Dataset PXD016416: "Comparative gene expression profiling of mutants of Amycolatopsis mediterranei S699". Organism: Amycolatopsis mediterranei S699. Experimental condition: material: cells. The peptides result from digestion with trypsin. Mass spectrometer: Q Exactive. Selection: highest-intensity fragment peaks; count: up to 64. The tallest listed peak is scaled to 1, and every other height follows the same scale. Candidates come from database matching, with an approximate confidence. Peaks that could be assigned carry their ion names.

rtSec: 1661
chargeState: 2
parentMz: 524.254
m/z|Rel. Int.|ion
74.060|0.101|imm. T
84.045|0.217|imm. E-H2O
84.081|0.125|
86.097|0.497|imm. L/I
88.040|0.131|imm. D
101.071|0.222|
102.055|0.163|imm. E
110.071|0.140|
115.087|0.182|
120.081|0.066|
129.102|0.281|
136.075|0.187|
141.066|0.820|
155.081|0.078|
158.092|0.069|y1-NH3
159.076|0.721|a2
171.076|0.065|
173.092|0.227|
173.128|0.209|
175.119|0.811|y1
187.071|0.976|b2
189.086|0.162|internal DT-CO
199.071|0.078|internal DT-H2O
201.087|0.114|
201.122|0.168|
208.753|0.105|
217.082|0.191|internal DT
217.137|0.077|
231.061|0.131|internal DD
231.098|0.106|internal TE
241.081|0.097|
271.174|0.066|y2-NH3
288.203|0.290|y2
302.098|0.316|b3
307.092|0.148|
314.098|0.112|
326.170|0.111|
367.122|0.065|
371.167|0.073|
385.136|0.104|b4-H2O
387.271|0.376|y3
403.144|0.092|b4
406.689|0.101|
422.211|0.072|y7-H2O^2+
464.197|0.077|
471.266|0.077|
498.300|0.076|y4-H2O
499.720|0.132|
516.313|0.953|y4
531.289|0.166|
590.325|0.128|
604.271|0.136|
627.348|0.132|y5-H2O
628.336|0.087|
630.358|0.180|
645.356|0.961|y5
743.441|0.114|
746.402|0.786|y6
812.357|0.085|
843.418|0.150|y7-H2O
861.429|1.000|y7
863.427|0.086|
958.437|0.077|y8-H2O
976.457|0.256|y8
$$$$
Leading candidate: ADDTEEVIR (firm, 99%)
Explained intensity: 67%
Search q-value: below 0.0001
From protein: Adenylate kinase (adk, A0A9R0NRA5)
Protein positions: 131-139
Taxon: Amycolatopsis mediterranei
Residues the ladder does not order: none